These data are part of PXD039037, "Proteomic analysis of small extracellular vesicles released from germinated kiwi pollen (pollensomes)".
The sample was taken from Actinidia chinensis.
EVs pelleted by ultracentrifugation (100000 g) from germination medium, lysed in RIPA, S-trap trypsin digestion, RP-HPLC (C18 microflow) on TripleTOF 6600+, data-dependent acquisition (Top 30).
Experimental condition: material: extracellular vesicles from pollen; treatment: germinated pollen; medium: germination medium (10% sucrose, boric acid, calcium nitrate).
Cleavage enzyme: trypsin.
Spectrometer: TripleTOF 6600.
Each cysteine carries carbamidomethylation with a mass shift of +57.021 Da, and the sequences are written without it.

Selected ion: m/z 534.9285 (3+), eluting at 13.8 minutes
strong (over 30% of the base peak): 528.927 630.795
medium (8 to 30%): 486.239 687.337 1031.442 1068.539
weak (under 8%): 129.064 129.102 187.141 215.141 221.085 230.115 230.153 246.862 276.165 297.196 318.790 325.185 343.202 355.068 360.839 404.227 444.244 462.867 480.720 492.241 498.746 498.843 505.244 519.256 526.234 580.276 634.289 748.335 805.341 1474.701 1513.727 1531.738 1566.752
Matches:
#1 AGTITKPEGNDDQTR (0.99)
Mods: none
Chemical formula: C64H107N21O27
Theoretical neutral mass: 1601.7645 Da
Cleavages seen: 12 of 14
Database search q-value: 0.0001
Taxon: Actinidia chinensis
Observed mass: 1601.764 Da
Assigned peaks:
- b2, 129.064
- TI internal, 215.141
- b3, 230.115
- y2, 276.165
- b4-H2O, 325.185
- b4, 343.202
- y3, 404.227
- b5, 444.244
- y13(3+), 492.241
- y4, 519.256
- parent-H2O(3+), 528.927
- y10(2+), 580.276
- y11(2+), 630.795
- y5, 634.289
- y12(2+), 687.337
- y6, 748.335
- y7, 805.341
- y9, 1031.442
- y13, 1474.701
- y14-H2O, 1513.727
- y14, 1531.738